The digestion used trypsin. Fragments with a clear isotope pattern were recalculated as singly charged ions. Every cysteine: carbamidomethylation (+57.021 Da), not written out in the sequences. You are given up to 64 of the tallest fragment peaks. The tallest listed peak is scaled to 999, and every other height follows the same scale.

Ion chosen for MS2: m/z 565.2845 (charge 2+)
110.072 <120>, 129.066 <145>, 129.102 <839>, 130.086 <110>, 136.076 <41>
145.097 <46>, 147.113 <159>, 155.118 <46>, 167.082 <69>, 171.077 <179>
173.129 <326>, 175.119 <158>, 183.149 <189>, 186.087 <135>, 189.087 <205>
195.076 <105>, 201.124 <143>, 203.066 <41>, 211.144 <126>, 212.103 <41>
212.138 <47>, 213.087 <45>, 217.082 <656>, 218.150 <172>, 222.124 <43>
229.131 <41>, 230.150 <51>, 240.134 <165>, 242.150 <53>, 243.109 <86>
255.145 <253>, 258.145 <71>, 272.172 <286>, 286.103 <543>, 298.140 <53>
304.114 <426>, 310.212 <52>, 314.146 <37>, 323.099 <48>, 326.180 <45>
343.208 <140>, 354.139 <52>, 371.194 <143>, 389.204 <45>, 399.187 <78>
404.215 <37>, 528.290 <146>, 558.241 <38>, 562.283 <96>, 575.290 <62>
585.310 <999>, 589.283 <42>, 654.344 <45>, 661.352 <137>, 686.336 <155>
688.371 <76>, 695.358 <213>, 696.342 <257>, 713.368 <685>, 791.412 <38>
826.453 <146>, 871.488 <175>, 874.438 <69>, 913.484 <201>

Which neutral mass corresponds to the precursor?
From (m/z − 1.00728) × 2 we get 1128.554 Da.

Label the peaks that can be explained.
175.119 is y1+ +R, 272.172 is y2+ +P, 343.208 is y3+ +A, 528.290 is y5+ +GQ, 585.310 is y6+ +G, 713.368 is y7+ +Q, 826.453 is y8+ +L, 913.484 is y9+ +S, 217.082 is b2+ +TD, 304.114 is b3+ +S, 255.145 is y2-NH3+, 326.180 is y3-NH3+, 696.342 is y7-NH3+, 286.103 is b3-H2O+, 399.187 is b4-H2O+, 189.087 is a2+, 173.129 is int SL-CO, 186.087 is int QG, 201.124 is int SL, 203.066 is int DS, 242.150 is int LQ, 243.109 is int QGG, 314.146 is int GGQA

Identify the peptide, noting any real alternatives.
* TDSLQGGQAPR (confident, 99%)

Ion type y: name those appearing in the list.
y1, y2, y3, y5, y6, y7, y8 and y9.

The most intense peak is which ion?
m/z 585.310 represents y6+, namely the last 6 residues (GGQAPR), charge 1+.